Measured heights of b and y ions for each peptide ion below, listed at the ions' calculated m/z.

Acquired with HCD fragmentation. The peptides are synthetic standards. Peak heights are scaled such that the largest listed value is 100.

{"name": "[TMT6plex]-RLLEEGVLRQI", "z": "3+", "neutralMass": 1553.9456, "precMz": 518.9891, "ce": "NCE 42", "peak_list": [
  {"productMz": 132.102, "relInt": 11, "ann": "y_1"},
  {"productMz": 193.639, "relInt": 35, "ann": "b_1^2+"},
  {"productMz": 250.181, "relInt": 10, "ann": "b_2^2+"},
  {"productMz": 260.160, "relInt": 6, "ann": "y_2"},
  {"productMz": 306.723, "relInt": 9, "ann": "b_3^2+"},
  {"productMz": 371.245, "relInt": 35, "ann": "b_4^2+"},
  {"productMz": 386.271, "relInt": 9, "ann": "b_1"},
  {"productMz": 416.262, "relInt": 33, "ann": "y_3"},
  {"productMz": 435.766, "relInt": 33, "ann": "b_5^2+"},
  {"productMz": 464.277, "relInt": 95, "ann": "b_6^2+"},
  {"productMz": 513.811, "relInt": 100, "ann": "b_7^2+"},
  {"productMz": 529.346, "relInt": 44, "ann": "y_4"},
  {"productMz": 570.353, "relInt": 40, "ann": "b_8^2+"},
  {"productMz": 585.348, "relInt": 2, "ann": "y_10^2+"},
  {"productMz": 612.439, "relInt": 4, "ann": "b_3"},
  {"productMz": 628.414, "relInt": 14, "ann": "y_5"},
  {"productMz": 648.404, "relInt": 9, "ann": "b_9^2+"},
  {"productMz": 685.436, "relInt": 59, "ann": "y_6"},
  {"productMz": 712.433, "relInt": 2, "ann": "b_10^2+"},
  {"productMz": 741.482, "relInt": 4, "ann": "b_4"},
  {"productMz": 814.478, "relInt": 28, "ann": "y_7"},
  {"productMz": 870.525, "relInt": 5, "ann": "b_5"},
  {"productMz": 927.546, "relInt": 24, "ann": "b_6"},
  {"productMz": 943.521, "relInt": 16, "ann": "y_8"},
  {"productMz": 1026.615, "relInt": 13, "ann": "b_7"},
  {"productMz": 1056.605, "relInt": 8, "ann": "y_9"},
  {"productMz": 1139.699, "relInt": 3, "ann": "b_8"},
  {"productMz": 1169.689, "relInt": 5, "ann": "y_10"}
]}

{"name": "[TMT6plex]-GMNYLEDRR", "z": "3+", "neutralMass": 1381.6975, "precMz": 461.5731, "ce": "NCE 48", "peak_list": [
  {"productMz": 166.114, "relInt": 42, "ann": "y_2^2+"},
  {"productMz": 175.119, "relInt": 100, "ann": "y_1"},
  {"productMz": 223.627, "relInt": 13, "ann": "y_3^2+"},
  {"productMz": 287.192, "relInt": 44, "ann": "b_1"},
  {"productMz": 331.220, "relInt": 9, "ann": "y_2"},
  {"productMz": 344.690, "relInt": 1, "ann": "y_5^2+"},
  {"productMz": 418.232, "relInt": 46, "ann": "b_2"},
  {"productMz": 532.275, "relInt": 56, "ann": "b_3"},
  {"productMz": 695.338, "relInt": 6, "ann": "b_4"}
]}

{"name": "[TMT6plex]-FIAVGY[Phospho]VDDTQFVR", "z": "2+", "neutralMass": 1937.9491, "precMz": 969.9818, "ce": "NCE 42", "peak_list": [
  {"productMz": 175.119, "relInt": 51, "ann": "y_1"},
  {"productMz": 274.187, "relInt": 11, "ann": "y_2"},
  {"productMz": 377.239, "relInt": 100, "ann": "b_1"},
  {"productMz": 421.256, "relInt": 10, "ann": "y_3"},
  {"productMz": 490.323, "relInt": 63, "ann": "b_2"},
  {"productMz": 549.314, "relInt": 9, "ann": "y_4"},
  {"productMz": 561.360, "relInt": 63, "ann": "b_3"},
  {"productMz": 650.362, "relInt": 62, "ann": "y_5"},
  {"productMz": 660.428, "relInt": 17, "ann": "b_4"},
  {"productMz": 717.450, "relInt": 23, "ann": "b_5"},
  {"productMz": 765.389, "relInt": 30, "ann": "y_6"},
  {"productMz": 960.479, "relInt": 7, "ann": "b_6"},
  {"productMz": 979.484, "relInt": 2, "ann": "y_8"},
  {"productMz": 1289.602, "relInt": 3, "ann": "b_9"}
]}

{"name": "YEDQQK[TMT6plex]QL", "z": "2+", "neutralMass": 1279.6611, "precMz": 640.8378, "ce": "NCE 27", "peak_list": [
  {"productMz": 260.160, "relInt": 37, "ann": "y_2"},
  {"productMz": 293.113, "relInt": 78, "ann": "b_2"},
  {"productMz": 408.140, "relInt": 37, "ann": "b_3"},
  {"productMz": 437.271, "relInt": 8, "ann": "y_5^2+"},
  {"productMz": 494.785, "relInt": 21, "ann": "y_6^2+"},
  {"productMz": 511.261, "relInt": 46, "ann": "b_6^2+"},
  {"productMz": 536.199, "relInt": 24, "ann": "b_4"},
  {"productMz": 559.306, "relInt": 6, "ann": "y_7^2+"},
  {"productMz": 575.291, "relInt": 57, "ann": "b_7^2+"},
  {"productMz": 617.418, "relInt": 100, "ann": "y_3"},
  {"productMz": 664.257, "relInt": 23, "ann": "b_5"},
  {"productMz": 745.477, "relInt": 57, "ann": "y_4"},
  {"productMz": 873.536, "relInt": 16, "ann": "y_5"},
  {"productMz": 988.562, "relInt": 58, "ann": "y_6"},
  {"productMz": 1021.515, "relInt": 44, "ann": "b_6"}
]}

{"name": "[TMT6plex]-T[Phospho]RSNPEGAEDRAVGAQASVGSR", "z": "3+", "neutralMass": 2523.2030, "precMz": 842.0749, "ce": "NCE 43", "peak_list": [
  {"productMz": 175.119, "relInt": 76, "ann": "y_1"},
  {"productMz": 262.151, "relInt": 8, "ann": "y_2"},
  {"productMz": 319.172, "relInt": 22, "ann": "y_3"},
  {"productMz": 418.241, "relInt": 18, "ann": "y_4"},
  {"productMz": 505.273, "relInt": 27, "ann": "y_5"},
  {"productMz": 576.310, "relInt": 33, "ann": "y_6"},
  {"productMz": 579.821, "relInt": 100, "ann": "y_12^2+"},
  {"productMz": 637.334, "relInt": 55, "ann": "y_13^2+"},
  {"productMz": 704.369, "relInt": 42, "ann": "y_7"},
  {"productMz": 765.885, "relInt": 65, "ann": "y_16^2+"},
  {"productMz": 775.406, "relInt": 23, "ann": "y_8"},
  {"productMz": 830.406, "relInt": 9, "ann": "y_17^2+"},
  {"productMz": 832.427, "relInt": 83, "ann": "y_9"},
  {"productMz": 878.932, "relInt": 40, "ann": "y_18^2+"},
  {"productMz": 931.496, "relInt": 30, "ann": "y_10"},
  {"productMz": 935.954, "relInt": 15, "ann": "y_19^2+"},
  {"productMz": 979.470, "relInt": 21, "ann": "y_20^2+"},
  {"productMz": 1002.533, "relInt": 58, "ann": "y_11"}
]}

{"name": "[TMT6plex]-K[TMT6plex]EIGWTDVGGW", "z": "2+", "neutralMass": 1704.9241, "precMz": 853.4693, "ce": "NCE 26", "peak_list": [
  {"productMz": 205.097, "relInt": 3, "ann": "y_1"},
  {"productMz": 262.119, "relInt": 3, "ann": "y_2"},
  {"productMz": 319.140, "relInt": 3, "ann": "y_3"},
  {"productMz": 418.208, "relInt": 2, "ann": "y_4"},
  {"productMz": 533.235, "relInt": 1, "ann": "y_5"},
  {"productMz": 536.831, "relInt": 5, "ann": "b_5^2+"},
  {"productMz": 587.355, "relInt": 6, "ann": "b_6^2+"},
  {"productMz": 587.428, "relInt": 1, "ann": "b_1"},
  {"productMz": 634.283, "relInt": 2, "ann": "y_6"},
  {"productMz": 644.869, "relInt": 100, "ann": "b_7^2+"},
  {"productMz": 694.403, "relInt": 61, "ann": "b_8^2+"},
  {"productMz": 716.471, "relInt": 4, "ann": "b_2"},
  {"productMz": 722.914, "relInt": 37, "ann": "b_9^2+"},
  {"productMz": 751.424, "relInt": 41, "ann": "b_10^2+"},
  {"productMz": 829.555, "relInt": 6, "ann": "b_3"},
  {"productMz": 877.384, "relInt": 1, "ann": "y_8"},
  {"productMz": 886.576, "relInt": 4, "ann": "b_4"},
  {"productMz": 990.468, "relInt": 1, "ann": "y_9"},
  {"productMz": 1072.656, "relInt": 4, "ann": "b_5"},
  {"productMz": 1173.703, "relInt": 3, "ann": "b_6"},
  {"productMz": 1288.730, "relInt": 6, "ann": "b_7"},
  {"productMz": 1387.799, "relInt": 2, "ann": "b_8"},
  {"productMz": 1444.820, "relInt": 1, "ann": "b_9"},
  {"productMz": 1501.842, "relInt": 1, "ann": "b_10"}
]}

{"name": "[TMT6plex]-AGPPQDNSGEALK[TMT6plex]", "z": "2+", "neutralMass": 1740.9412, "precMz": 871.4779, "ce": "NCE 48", "peak_list": [
  {"productMz": 301.207, "relInt": 87, "ann": "b_1"},
  {"productMz": 358.229, "relInt": 100, "ann": "b_2"},
  {"productMz": 376.276, "relInt": 57, "ann": "y_1"},
  {"productMz": 455.282, "relInt": 16, "ann": "b_3"},
  {"productMz": 489.360, "relInt": 20, "ann": "y_2"},
  {"productMz": 560.397, "relInt": 19, "ann": "y_3"},
  {"productMz": 680.393, "relInt": 7, "ann": "b_5"},
  {"productMz": 689.440, "relInt": 4, "ann": "y_4"},
  {"productMz": 746.461, "relInt": 10, "ann": "y_5"},
  {"productMz": 795.420, "relInt": 12, "ann": "b_6"},
  {"productMz": 833.493, "relInt": 5, "ann": "y_6"},
  {"productMz": 909.463, "relInt": 3, "ann": "b_7"},
  {"productMz": 947.536, "relInt": 6, "ann": "y_7"},
  {"productMz": 1053.516, "relInt": 1, "ann": "b_9"},
  {"productMz": 1062.563, "relInt": 1, "ann": "y_8"},
  {"productMz": 1182.559, "relInt": 1, "ann": "b_10"},
  {"productMz": 1287.674, "relInt": 2, "ann": "y_10"}
]}

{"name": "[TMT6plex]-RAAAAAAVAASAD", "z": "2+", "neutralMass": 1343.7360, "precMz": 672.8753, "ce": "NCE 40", "peak_list": [
  {"productMz": 134.045, "relInt": 6, "ann": "y_1"},
  {"productMz": 205.082, "relInt": 15, "ann": "y_2"},
  {"productMz": 292.114, "relInt": 5, "ann": "y_3"},
  {"productMz": 371.232, "relInt": 25, "ann": "b_6^2+"},
  {"productMz": 386.271, "relInt": 2, "ann": "b_1"},
  {"productMz": 406.751, "relInt": 100, "ann": "b_7^2+"},
  {"productMz": 456.285, "relInt": 88, "ann": "b_8^2+"},
  {"productMz": 491.803, "relInt": 69, "ann": "b_9^2+"},
  {"productMz": 527.322, "relInt": 13, "ann": "b_10^2+"},
  {"productMz": 528.346, "relInt": 5, "ann": "b_3"},
  {"productMz": 570.838, "relInt": 3, "ann": "b_11^2+"},
  {"productMz": 599.383, "relInt": 3, "ann": "b_4"},
  {"productMz": 670.420, "relInt": 5, "ann": "b_5"},
  {"productMz": 741.457, "relInt": 15, "ann": "b_6"},
  {"productMz": 812.494, "relInt": 59, "ann": "b_7"},
  {"productMz": 911.562, "relInt": 16, "ann": "b_8"},
  {"productMz": 982.600, "relInt": 9, "ann": "b_9"}
]}

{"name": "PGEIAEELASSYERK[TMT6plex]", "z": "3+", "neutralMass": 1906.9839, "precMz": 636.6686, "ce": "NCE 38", "peak_list": [
  {"productMz": 155.081, "relInt": 47, "ann": "b_2"},
  {"productMz": 266.692, "relInt": 8, "ann": "y_2^2+"},
  {"productMz": 284.124, "relInt": 100, "ann": "b_3"},
  {"productMz": 331.213, "relInt": 2, "ann": "y_3^2+"},
  {"productMz": 376.276, "relInt": 19, "ann": "y_1"},
  {"productMz": 397.208, "relInt": 12, "ann": "b_4"},
  {"productMz": 412.745, "relInt": 2, "ann": "y_4^2+"},
  {"productMz": 456.261, "relInt": 3, "ann": "y_5^2+"},
  {"productMz": 468.245, "relInt": 3, "ann": "b_5"},
  {"productMz": 499.777, "relInt": 8, "ann": "y_6^2+"},
  {"productMz": 532.377, "relInt": 4, "ann": "y_2"},
  {"productMz": 535.296, "relInt": 15, "ann": "y_7^2+"},
  {"productMz": 591.838, "relInt": 25, "ann": "y_8^2+"},
  {"productMz": 656.359, "relInt": 27, "ann": "y_9^2+"},
  {"productMz": 661.419, "relInt": 1, "ann": "y_3"},
  {"productMz": 720.880, "relInt": 36, "ann": "y_10^2+"},
  {"productMz": 726.330, "relInt": 1, "ann": "b_7"},
  {"productMz": 756.399, "relInt": 78, "ann": "y_11^2+"},
  {"productMz": 812.941, "relInt": 21, "ann": "y_12^2+"},
  {"productMz": 824.483, "relInt": 2, "ann": "y_4"},
  {"productMz": 877.462, "relInt": 9, "ann": "y_13^2+"},
  {"productMz": 905.973, "relInt": 23, "ann": "y_14^2+"},
  {"productMz": 911.515, "relInt": 3, "ann": "y_5"},
  {"productMz": 998.547, "relInt": 6, "ann": "y_6"},
  {"productMz": 1069.584, "relInt": 8, "ann": "y_7"},
  {"productMz": 1182.668, "relInt": 4, "ann": "y_8"},
  {"productMz": 1311.711, "relInt": 2, "ann": "y_9"},
  {"productMz": 1440.753, "relInt": 1, "ann": "y_10"},
  {"productMz": 1511.790, "relInt": 1, "ann": "y_11"}
]}

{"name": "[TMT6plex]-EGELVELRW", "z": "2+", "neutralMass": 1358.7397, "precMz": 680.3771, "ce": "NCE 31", "peak_list": [
  {"productMz": 359.213, "relInt": 18, "ann": "b_1"},
  {"productMz": 474.282, "relInt": 71, "ann": "y_3"},
  {"productMz": 545.277, "relInt": 24, "ann": "b_3"},
  {"productMz": 578.332, "relInt": 29, "ann": "b_8^2+"},
  {"productMz": 658.361, "relInt": 41, "ann": "b_4"},
  {"productMz": 702.393, "relInt": 6, "ann": "y_5"},
  {"productMz": 757.429, "relInt": 41, "ann": "b_5"},
  {"productMz": 815.477, "relInt": 18, "ann": "y_6"},
  {"productMz": 886.472, "relInt": 100, "ann": "b_6"},
  {"productMz": 999.556, "relInt": 18, "ann": "b_7"},
  {"productMz": 1001.541, "relInt": 24, "ann": "y_8"}
]}

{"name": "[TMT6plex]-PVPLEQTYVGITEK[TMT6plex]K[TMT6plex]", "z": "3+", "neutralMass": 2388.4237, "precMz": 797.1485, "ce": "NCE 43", "peak_list": [
  {"productMz": 327.223, "relInt": 9, "ann": "b_1"},
  {"productMz": 367.270, "relInt": 6, "ann": "y_2^2+"},
  {"productMz": 376.276, "relInt": 34, "ann": "y_1"},
  {"productMz": 426.291, "relInt": 100, "ann": "b_2"},
  {"productMz": 431.792, "relInt": 3, "ann": "y_3^2+"},
  {"productMz": 482.316, "relInt": 6, "ann": "y_4^2+"},
  {"productMz": 523.344, "relInt": 3, "ann": "b_3"},
  {"productMz": 538.858, "relInt": 2, "ann": "y_5^2+"},
  {"productMz": 567.368, "relInt": 9, "ann": "y_6^2+"},
  {"productMz": 616.903, "relInt": 3, "ann": "y_7^2+"},
  {"productMz": 636.428, "relInt": 24, "ann": "b_4"},
  {"productMz": 698.434, "relInt": 2, "ann": "y_8^2+"},
  {"productMz": 733.534, "relInt": 12, "ann": "y_2"},
  {"productMz": 748.958, "relInt": 2, "ann": "y_9^2+"},
  {"productMz": 765.471, "relInt": 23, "ann": "b_5"},
  {"productMz": 862.576, "relInt": 5, "ann": "y_3"},
  {"productMz": 877.509, "relInt": 1, "ann": "y_11^2+"},
  {"productMz": 893.529, "relInt": 8, "ann": "b_6"},
  {"productMz": 963.624, "relInt": 11, "ann": "y_4"},
  {"productMz": 982.577, "relInt": 2, "ann": "y_13^2+"},
  {"productMz": 994.577, "relInt": 6, "ann": "b_7"},
  {"productMz": 1076.708, "relInt": 3, "ann": "y_5"},
  {"productMz": 1133.729, "relInt": 14, "ann": "y_6"},
  {"productMz": 1157.640, "relInt": 2, "ann": "b_8"},
  {"productMz": 1232.798, "relInt": 6, "ann": "y_7"},
  {"productMz": 1395.861, "relInt": 2, "ann": "y_8"}
]}

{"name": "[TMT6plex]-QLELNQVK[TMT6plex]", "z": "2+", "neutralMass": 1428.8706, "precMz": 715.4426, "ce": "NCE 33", "peak_list": [
  {"productMz": 358.229, "relInt": 60, "ann": "b_1"},
  {"productMz": 359.226, "relInt": 3, "ann": "y_4^2+"},
  {"productMz": 376.276, "relInt": 100, "ann": "y_1"},
  {"productMz": 471.313, "relInt": 25, "ann": "b_2"},
  {"productMz": 475.344, "relInt": 19, "ann": "y_2"},
  {"productMz": 600.355, "relInt": 44, "ann": "b_3"},
  {"productMz": 603.403, "relInt": 18, "ann": "y_3"},
  {"productMz": 713.440, "relInt": 27, "ann": "b_4"},
  {"productMz": 717.446, "relInt": 34, "ann": "y_4"},
  {"productMz": 827.482, "relInt": 15, "ann": "b_5"},
  {"productMz": 830.530, "relInt": 31, "ann": "y_5"},
  {"productMz": 955.541, "relInt": 20, "ann": "b_6"},
  {"productMz": 959.572, "relInt": 21, "ann": "y_6"},
  {"productMz": 1054.609, "relInt": 26, "ann": "b_7"},
  {"productMz": 1072.656, "relInt": 36, "ann": "y_7"}
]}